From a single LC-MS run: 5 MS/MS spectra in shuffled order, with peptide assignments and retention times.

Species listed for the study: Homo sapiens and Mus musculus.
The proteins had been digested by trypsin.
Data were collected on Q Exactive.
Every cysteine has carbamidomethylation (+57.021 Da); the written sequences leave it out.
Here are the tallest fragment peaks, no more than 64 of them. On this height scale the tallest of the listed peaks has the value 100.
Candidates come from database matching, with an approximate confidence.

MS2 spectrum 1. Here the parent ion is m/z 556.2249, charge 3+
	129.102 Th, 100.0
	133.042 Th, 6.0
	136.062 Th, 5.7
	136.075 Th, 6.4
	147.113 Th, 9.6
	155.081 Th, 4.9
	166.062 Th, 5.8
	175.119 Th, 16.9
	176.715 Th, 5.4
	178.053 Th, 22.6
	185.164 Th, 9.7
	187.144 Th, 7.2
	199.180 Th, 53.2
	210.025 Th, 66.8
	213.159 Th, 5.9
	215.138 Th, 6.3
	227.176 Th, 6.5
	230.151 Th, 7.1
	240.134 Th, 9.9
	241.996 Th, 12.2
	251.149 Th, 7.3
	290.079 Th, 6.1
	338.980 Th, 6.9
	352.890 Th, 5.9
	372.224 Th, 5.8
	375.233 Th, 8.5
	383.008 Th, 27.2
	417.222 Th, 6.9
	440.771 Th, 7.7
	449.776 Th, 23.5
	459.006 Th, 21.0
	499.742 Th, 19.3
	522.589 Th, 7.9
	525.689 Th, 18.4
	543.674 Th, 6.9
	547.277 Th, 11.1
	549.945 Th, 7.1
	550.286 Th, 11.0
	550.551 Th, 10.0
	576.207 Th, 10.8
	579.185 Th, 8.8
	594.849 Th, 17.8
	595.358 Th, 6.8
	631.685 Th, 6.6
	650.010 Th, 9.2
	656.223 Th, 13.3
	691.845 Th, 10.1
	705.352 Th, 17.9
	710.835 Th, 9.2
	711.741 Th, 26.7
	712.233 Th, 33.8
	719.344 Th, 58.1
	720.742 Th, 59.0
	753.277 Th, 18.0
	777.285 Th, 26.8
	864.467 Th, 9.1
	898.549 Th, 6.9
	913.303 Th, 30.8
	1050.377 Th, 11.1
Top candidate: IIECTHCGCRGCSG
Certainty: confident
Also possible: none found
Matched peaks:
	129.102 Th, 100.0 "none"
	133.042 Th, 6.0 "imm(C(cam))"
	136.062 Th, 5.7 "none"
	136.075 Th, 6.4 "none"
	147.113 Th, 9.6 "none"
	155.081 Th, 4.9 "none"
	166.062 Th, 5.8 "none"
	175.119 Th, 16.9 "none"
	176.715 Th, 5.4 "none"
	178.053 Th, 22.6 "none"
	185.164 Th, 9.7 "none"
	187.144 Th, 7.2 "none"
	199.180 Th, 53.2 "a2"
	210.025 Th, 66.8 "none"
	213.159 Th, 5.9 "none"
	215.138 Th, 6.3 "none"
	227.176 Th, 6.5 "b2"
	230.151 Th, 7.1 "none"
	240.134 Th, 9.9 "none"
	241.996 Th, 12.2 "none"
	251.149 Th, 7.3 "none"
	290.079 Th, 6.1 "none"
	338.980 Th, 6.9 "none"
	352.890 Th, 5.9 "none"
	372.224 Th, 5.8 "none"
	375.233 Th, 8.5 "none"
	383.008 Th, 27.2 "none"
	417.222 Th, 6.9 "none"
	440.771 Th, 7.7 "none"
	449.776 Th, 23.5 "none"
	459.006 Th, 21.0 "none"
	499.742 Th, 19.3 "none"
	522.589 Th, 7.9 "none"
	525.689 Th, 18.4 "y9^2"
	543.674 Th, 6.9 "none"
	547.277 Th, 11.1 "none"
	549.945 Th, 7.1 "none"
	550.286 Th, 11.0 "none"
	550.551 Th, 10.0 "p-NH3^3"
	576.207 Th, 10.8 "y10^2"
	579.185 Th, 8.8 "none"
	594.849 Th, 17.8 "none"
	595.358 Th, 6.8 "none"
	631.685 Th, 6.6 "none"
	650.010 Th, 9.2 "none"
	656.223 Th, 13.3 "y11^2"
	691.845 Th, 10.1 "none"
	705.352 Th, 17.9 "none"
	710.835 Th, 9.2 "none"
	711.741 Th, 26.7 "y12-H2O^2"
	712.233 Th, 33.8 "y12-NH3^2"
	719.344 Th, 58.1 "none"
	720.742 Th, 59.0 "y12^2"
	753.277 Th, 18.0 "y7"
	777.285 Th, 26.8 "y13^2"
	864.467 Th, 9.1 "none"
	898.549 Th, 6.9 "none"
	913.303 Th, 30.8 "y8"
	1050.377 Th, 11.1 "y9"
tR = 37.0 min

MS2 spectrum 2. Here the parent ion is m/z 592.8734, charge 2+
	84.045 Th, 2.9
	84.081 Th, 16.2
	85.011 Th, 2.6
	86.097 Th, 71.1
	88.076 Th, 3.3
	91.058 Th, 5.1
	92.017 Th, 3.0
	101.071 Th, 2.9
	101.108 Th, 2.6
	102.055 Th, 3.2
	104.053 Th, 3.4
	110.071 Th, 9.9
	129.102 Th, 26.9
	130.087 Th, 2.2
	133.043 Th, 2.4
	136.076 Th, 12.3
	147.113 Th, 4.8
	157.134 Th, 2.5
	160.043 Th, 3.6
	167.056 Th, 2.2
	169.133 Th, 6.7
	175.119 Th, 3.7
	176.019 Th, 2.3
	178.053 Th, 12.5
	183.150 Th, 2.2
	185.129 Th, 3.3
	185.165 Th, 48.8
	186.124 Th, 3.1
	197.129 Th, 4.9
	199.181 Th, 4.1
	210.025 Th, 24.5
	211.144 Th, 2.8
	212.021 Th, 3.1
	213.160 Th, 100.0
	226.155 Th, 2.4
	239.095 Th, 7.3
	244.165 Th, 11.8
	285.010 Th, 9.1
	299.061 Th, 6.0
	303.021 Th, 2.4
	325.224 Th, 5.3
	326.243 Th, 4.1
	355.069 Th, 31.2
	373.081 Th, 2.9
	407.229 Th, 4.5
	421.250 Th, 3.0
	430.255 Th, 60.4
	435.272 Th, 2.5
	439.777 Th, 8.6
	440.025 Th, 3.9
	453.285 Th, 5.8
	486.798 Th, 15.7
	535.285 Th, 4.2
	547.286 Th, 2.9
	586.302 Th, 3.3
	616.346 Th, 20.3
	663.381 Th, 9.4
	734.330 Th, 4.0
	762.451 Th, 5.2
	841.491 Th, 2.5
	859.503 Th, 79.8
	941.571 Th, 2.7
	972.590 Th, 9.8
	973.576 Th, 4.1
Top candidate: VLIPVKQYPK
Certainty: confident
Also possible: none found
Matched peaks:
	84.045 Th, 2.9 "imm(Q-NH3)"
	84.081 Th, 16.2 "imm(K-NH3)"
	85.011 Th, 2.6 "none"
	86.097 Th, 71.1 "imm(L/I)"
	88.076 Th, 3.3 "none"
	91.058 Th, 5.1 "none"
	92.017 Th, 3.0 "none"
	101.071 Th, 2.9 "imm(Q)"
	101.108 Th, 2.6 "imm(K)"
	102.055 Th, 3.2 "none"
	104.053 Th, 3.4 "none"
	110.071 Th, 9.9 "none"
	129.102 Th, 26.9 "y1-H2O"
	130.087 Th, 2.2 "y1-NH3"
	133.043 Th, 2.4 "none"
	136.076 Th, 12.3 "imm(Y)"
	147.113 Th, 4.8 "y1"
	157.134 Th, 2.5 "none"
	160.043 Th, 3.6 "none"
	167.056 Th, 2.2 "none"
	169.133 Th, 6.7 "internal-PV-CO"
	175.119 Th, 3.7 "none"
	176.019 Th, 2.3 "none"
	178.053 Th, 12.5 "none"
	183.150 Th, 2.2 "internal-IP-CO"
	185.129 Th, 3.3 "none"
	185.165 Th, 48.8 "a2"
	186.124 Th, 3.1 "none"
	197.129 Th, 4.9 "internal-PV"
	199.181 Th, 4.1 "none"
	210.025 Th, 24.5 "none"
	211.144 Th, 2.8 "internal-IP"
	212.021 Th, 3.1 "none"
	213.160 Th, 100.0 "b2"
	226.155 Th, 2.4 "y2-H2O"
	239.095 Th, 7.3 "none"
	244.165 Th, 11.8 "y2"
	285.010 Th, 9.1 "none"
	299.061 Th, 6.0 "none"
	303.021 Th, 2.4 "none"
	325.224 Th, 5.3 "internal-PVK"
	326.243 Th, 4.1 "b3"
	355.069 Th, 31.2 "none"
	373.081 Th, 2.9 "none"
	407.229 Th, 4.5 "y3"
	421.250 Th, 3.0 "none"
	430.255 Th, 60.4 "y7^2"
	435.272 Th, 2.5 "none"
	439.777 Th, 8.6 "none"
	440.025 Th, 3.9 "none"
	453.285 Th, 5.8 "internal-PVKQ"
	486.798 Th, 15.7 "y8^2"
	535.285 Th, 4.2 "y4"
	547.286 Th, 2.9 "none"
	586.302 Th, 3.3 "none"
	616.346 Th, 20.3 "internal-PVKQY"
	663.381 Th, 9.4 "y5"
	734.330 Th, 4.0 "none"
	762.451 Th, 5.2 "y6"
	841.491 Th, 2.5 "none"
	859.503 Th, 79.8 "y7"
	941.571 Th, 2.7 "none"
	972.590 Th, 9.8 "y8"
	973.576 Th, 4.1 "none"
tR = 73.8 min

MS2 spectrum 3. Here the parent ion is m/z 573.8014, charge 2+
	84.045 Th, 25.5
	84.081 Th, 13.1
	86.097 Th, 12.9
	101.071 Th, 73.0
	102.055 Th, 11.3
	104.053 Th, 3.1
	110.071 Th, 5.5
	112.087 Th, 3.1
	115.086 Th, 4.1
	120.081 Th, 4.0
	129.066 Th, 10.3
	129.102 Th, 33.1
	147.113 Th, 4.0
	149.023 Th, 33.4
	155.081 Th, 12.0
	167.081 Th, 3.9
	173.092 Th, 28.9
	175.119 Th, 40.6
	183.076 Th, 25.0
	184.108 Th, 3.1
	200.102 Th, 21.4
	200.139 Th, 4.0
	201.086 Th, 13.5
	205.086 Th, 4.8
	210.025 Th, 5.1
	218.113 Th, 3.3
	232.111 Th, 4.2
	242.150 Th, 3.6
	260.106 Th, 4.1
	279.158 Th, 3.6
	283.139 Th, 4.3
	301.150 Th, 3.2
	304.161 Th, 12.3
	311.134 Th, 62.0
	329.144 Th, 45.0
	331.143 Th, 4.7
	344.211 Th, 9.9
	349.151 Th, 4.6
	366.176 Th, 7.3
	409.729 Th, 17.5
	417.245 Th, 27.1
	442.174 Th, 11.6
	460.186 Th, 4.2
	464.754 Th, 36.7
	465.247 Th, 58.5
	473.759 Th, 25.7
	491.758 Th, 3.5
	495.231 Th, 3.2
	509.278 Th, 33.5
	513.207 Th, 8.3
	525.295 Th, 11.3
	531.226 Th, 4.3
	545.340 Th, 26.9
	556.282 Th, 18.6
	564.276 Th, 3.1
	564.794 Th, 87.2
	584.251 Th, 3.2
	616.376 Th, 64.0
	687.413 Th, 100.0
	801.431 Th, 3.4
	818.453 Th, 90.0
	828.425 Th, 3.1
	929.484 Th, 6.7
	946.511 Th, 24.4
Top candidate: EAQMAAKLER
Certainty: confident
Also possible: none found
Matched peaks:
	84.045 Th, 25.5 "imm(E-H2O)"
	84.081 Th, 13.1 "imm(K-NH3)"
	86.097 Th, 12.9 "imm(L/I)"
	101.071 Th, 73.0 "imm(Q)"
	102.055 Th, 11.3 "a1"
	104.053 Th, 3.1 "imm(M)"
	110.071 Th, 5.5 "none"
	112.087 Th, 3.1 "imm(R-NH3)"
	115.086 Th, 4.1 "none"
	120.081 Th, 4.0 "none"
	129.066 Th, 10.3 "none"
	129.102 Th, 33.1 "none"
	147.113 Th, 4.0 "none"
	149.023 Th, 33.4 "none"
	155.081 Th, 12.0 "none"
	167.081 Th, 3.9 "none"
	173.092 Th, 28.9 "a2"
	175.119 Th, 40.6 "y1"
	183.076 Th, 25.0 "b2-H2O"
	184.108 Th, 3.1 "none"
	200.102 Th, 21.4 "internal-AQ"
	200.139 Th, 4.0 "internal-AK"
	201.086 Th, 13.5 "b2"
	205.086 Th, 4.8 "none"
	210.025 Th, 5.1 "none"
	218.113 Th, 3.3 "none"
	232.111 Th, 4.2 "internal-QM-CO"
	242.150 Th, 3.6 "none"
	260.106 Th, 4.1 "internal-QM"
	279.158 Th, 3.6 "none"
	283.139 Th, 4.3 "none"
	301.150 Th, 3.2 "a3"
	304.161 Th, 12.3 "y2"
	311.134 Th, 62.0 "b3-H2O"
	329.144 Th, 45.0 "b3"
	331.143 Th, 4.7 "internal-AQM"
	344.211 Th, 9.9 "y6^2"
	349.151 Th, 4.6 "none"
	366.176 Th, 7.3 "none"
	409.729 Th, 17.5 "y7^2"
	417.245 Th, 27.1 "y3"
	442.174 Th, 11.6 "b4-H2O"
	460.186 Th, 4.2 "b4"
	464.754 Th, 36.7 "y8-H2O^2"
	465.247 Th, 58.5 "y8-NH3^2"
	473.759 Th, 25.7 "y8^2"
	491.758 Th, 3.5 "none"
	495.231 Th, 3.2 "none"
	509.278 Th, 33.5 "y9^2"
	513.207 Th, 8.3 "b5-H2O"
	525.295 Th, 11.3 "none"
	531.226 Th, 4.3 "b5"
	545.340 Th, 26.9 "y4"
	556.282 Th, 18.6 "none"
	564.276 Th, 3.1 "none"
	564.794 Th, 87.2 "p-H2O^2"
	584.251 Th, 3.2 "b6-H2O"
	616.376 Th, 64.0 "y5"
	687.413 Th, 100.0 "y6"
	801.431 Th, 3.4 "y7-NH3"
	818.453 Th, 90.0 "y7"
	828.425 Th, 3.1 "none"
	929.484 Th, 6.7 "y8-NH3"
	946.511 Th, 24.4 "y8"
tR = 47.0 min

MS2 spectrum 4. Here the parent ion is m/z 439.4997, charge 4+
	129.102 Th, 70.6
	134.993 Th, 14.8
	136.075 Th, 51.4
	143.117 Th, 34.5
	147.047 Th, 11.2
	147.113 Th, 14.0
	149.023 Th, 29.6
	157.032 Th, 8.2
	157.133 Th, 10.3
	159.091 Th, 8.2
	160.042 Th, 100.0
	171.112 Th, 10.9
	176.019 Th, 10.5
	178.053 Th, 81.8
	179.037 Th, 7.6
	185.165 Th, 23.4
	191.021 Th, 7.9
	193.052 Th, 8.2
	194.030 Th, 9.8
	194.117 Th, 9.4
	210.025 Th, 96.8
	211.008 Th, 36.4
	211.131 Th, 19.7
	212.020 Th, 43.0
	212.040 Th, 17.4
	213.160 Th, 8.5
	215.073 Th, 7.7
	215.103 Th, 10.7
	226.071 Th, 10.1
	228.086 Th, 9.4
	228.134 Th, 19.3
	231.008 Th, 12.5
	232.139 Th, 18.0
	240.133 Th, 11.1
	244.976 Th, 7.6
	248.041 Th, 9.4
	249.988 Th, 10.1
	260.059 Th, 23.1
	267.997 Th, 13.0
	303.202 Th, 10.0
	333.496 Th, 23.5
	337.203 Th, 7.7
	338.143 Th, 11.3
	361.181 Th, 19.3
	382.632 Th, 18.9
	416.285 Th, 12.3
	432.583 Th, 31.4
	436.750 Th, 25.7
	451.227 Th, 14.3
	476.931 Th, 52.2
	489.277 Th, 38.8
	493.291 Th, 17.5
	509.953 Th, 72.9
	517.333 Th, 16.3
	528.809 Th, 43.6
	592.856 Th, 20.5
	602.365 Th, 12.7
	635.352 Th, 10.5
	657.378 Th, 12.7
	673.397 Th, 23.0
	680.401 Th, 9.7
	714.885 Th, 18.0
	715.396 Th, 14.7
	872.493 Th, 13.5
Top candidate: GGLVDEKALAQALKEGR
Certainty: confident
Also possible: none found
Matched peaks:
	129.102 Th, 70.6 "none"
	134.993 Th, 14.8 "none"
	136.075 Th, 51.4 "none"
	143.117 Th, 34.5 "none"
	147.047 Th, 11.2 "none"
	147.113 Th, 14.0 "none"
	149.023 Th, 29.6 "none"
	157.032 Th, 8.2 "none"
	157.133 Th, 10.3 "none"
	159.091 Th, 8.2 "none"
	160.042 Th, 100.0 "none"
	171.112 Th, 10.9 "none"
	176.019 Th, 10.5 "none"
	178.053 Th, 81.8 "none"
	179.037 Th, 7.6 "none"
	185.165 Th, 23.4 "none"
	191.021 Th, 7.9 "none"
	193.052 Th, 8.2 "none"
	194.030 Th, 9.8 "none"
	194.117 Th, 9.4 "none"
	210.025 Th, 96.8 "none"
	211.008 Th, 36.4 "none"
	211.131 Th, 19.7 "none"
	212.020 Th, 43.0 "none"
	212.040 Th, 17.4 "none"
	213.160 Th, 8.5 "none"
	215.073 Th, 7.7 "none"
	215.103 Th, 10.7 "none"
	226.071 Th, 10.1 "none"
	228.086 Th, 9.4 "none"
	228.134 Th, 19.3 "b3"
	231.008 Th, 12.5 "none"
	232.139 Th, 18.0 "y2"
	240.133 Th, 11.1 "none"
	244.976 Th, 7.6 "none"
	248.041 Th, 9.4 "none"
	249.988 Th, 10.1 "none"
	260.059 Th, 23.1 "none"
	267.997 Th, 13.0 "none"
	303.202 Th, 10.0 "none"
	333.496 Th, 23.5 "none"
	337.203 Th, 7.7 "y6^2"
	338.143 Th, 11.3 "none"
	361.181 Th, 19.3 "y3"
	382.632 Th, 18.9 "none"
	416.285 Th, 12.3 "none"
	432.583 Th, 31.4 "none"
	436.750 Th, 25.7 "y8^2"
	451.227 Th, 14.3 "none"
	476.931 Th, 52.2 "y13^3"
	489.277 Th, 38.8 "y4"
	493.291 Th, 17.5 "y9^2"
	509.953 Th, 72.9 "y14^3"
	517.333 Th, 16.3 "none"
	528.809 Th, 43.6 "y10^2"
	592.856 Th, 20.5 "y11^2"
	602.365 Th, 12.7 "y5"
	635.352 Th, 10.5 "none"
	657.378 Th, 12.7 "y12^2"
	673.397 Th, 23.0 "y6"
	680.401 Th, 9.7 "none"
	714.885 Th, 18.0 "y13^2"
	715.396 Th, 14.7 "none"
	872.493 Th, 13.5 "y8"
tR = 108.2 min

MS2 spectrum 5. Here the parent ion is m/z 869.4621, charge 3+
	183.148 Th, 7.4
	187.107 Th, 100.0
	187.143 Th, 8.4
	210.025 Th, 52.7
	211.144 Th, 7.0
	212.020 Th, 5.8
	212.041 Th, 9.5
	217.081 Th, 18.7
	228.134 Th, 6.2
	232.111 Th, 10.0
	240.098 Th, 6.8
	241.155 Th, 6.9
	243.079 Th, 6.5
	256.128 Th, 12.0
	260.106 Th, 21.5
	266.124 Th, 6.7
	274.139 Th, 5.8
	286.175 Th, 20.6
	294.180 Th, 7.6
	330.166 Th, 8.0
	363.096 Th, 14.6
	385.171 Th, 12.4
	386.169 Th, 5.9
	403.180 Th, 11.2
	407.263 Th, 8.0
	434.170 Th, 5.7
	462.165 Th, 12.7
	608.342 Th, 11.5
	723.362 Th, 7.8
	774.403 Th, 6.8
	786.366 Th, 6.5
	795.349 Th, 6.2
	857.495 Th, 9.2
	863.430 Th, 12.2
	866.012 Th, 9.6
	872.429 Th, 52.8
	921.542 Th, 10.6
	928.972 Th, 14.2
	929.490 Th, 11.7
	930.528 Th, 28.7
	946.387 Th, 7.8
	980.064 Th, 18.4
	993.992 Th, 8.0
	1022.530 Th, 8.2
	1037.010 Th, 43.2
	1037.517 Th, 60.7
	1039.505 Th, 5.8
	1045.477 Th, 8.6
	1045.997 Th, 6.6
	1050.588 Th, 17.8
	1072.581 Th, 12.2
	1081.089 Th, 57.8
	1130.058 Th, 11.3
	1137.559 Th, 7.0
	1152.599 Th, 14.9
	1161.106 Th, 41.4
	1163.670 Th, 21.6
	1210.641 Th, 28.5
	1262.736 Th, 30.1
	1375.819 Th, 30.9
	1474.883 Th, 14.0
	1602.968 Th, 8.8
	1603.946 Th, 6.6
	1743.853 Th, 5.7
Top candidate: SVVCSDVEQQVIVIEEEKKFLK
Certainty: confident
Also possible: none found
Matched peaks:
	183.148 Th, 7.4 "none"
	187.107 Th, 100.0 "b2"
	187.143 Th, 8.4 "none"
	210.025 Th, 52.7 "none"
	211.144 Th, 7.0 "none"
	212.020 Th, 5.8 "none"
	212.041 Th, 9.5 "none"
	217.081 Th, 18.7 "none"
	228.134 Th, 6.2 "internal-QV"
	232.111 Th, 10.0 "internal-VC-CO"
	240.098 Th, 6.8 "none"
	241.155 Th, 6.9 "none"
	243.079 Th, 6.5 "none"
	256.128 Th, 12.0 "none"
	260.106 Th, 21.5 "internal-VC"
	266.124 Th, 6.7 "none"
	274.139 Th, 5.8 "none"
	286.175 Th, 20.6 "b3"
	294.180 Th, 7.6 "none"
	330.166 Th, 8.0 "none"
	363.096 Th, 14.6 "internal-CSD"
	385.171 Th, 12.4 "none"
	386.169 Th, 5.9 "internal-EQQ"
	403.180 Th, 11.2 "none"
	407.263 Th, 8.0 "y3"
	434.170 Th, 5.7 "none"
	462.165 Th, 12.7 "internal-VCSD"
	608.342 Th, 11.5 "none"
	723.362 Th, 7.8 "none"
	774.403 Th, 6.8 "y19^3"
	786.366 Th, 6.5 "none"
	795.349 Th, 6.2 "none"
	857.495 Th, 9.2 "y14-NH3^2"
	863.430 Th, 12.2 "none"
	866.012 Th, 9.6 "y14^2"
	872.429 Th, 52.8 "none"
	921.542 Th, 10.6 "y7"
	928.972 Th, 14.2 "none"
	929.490 Th, 11.7 "none"
	930.528 Th, 28.7 "y15^2"
	946.387 Th, 7.8 "none"
	980.064 Th, 18.4 "y16^2"
	993.992 Th, 8.0 "none"
	1022.530 Th, 8.2 "none"
	1037.010 Th, 43.2 "none"
	1037.517 Th, 60.7 "none"
	1039.505 Th, 5.8 "none"
	1045.477 Th, 8.6 "none"
	1045.997 Th, 6.6 "none"
	1050.588 Th, 17.8 "y8"
	1072.581 Th, 12.2 "y18-NH3^2"
	1081.089 Th, 57.8 "y18^2"
	1130.058 Th, 11.3 "none"
	1137.559 Th, 7.0 "none"
	1152.599 Th, 14.9 "y19-NH3^2"
	1161.106 Th, 41.4 "y19^2"
	1163.670 Th, 21.6 "y9"
	1210.641 Th, 28.5 "y20^2"
	1262.736 Th, 30.1 "y10"
	1375.819 Th, 30.9 "y11"
	1474.883 Th, 14.0 "y12"
	1602.968 Th, 8.8 "y13"
	1603.946 Th, 6.6 "none"
	1743.853 Th, 5.7 "none"
tR = 130.8 min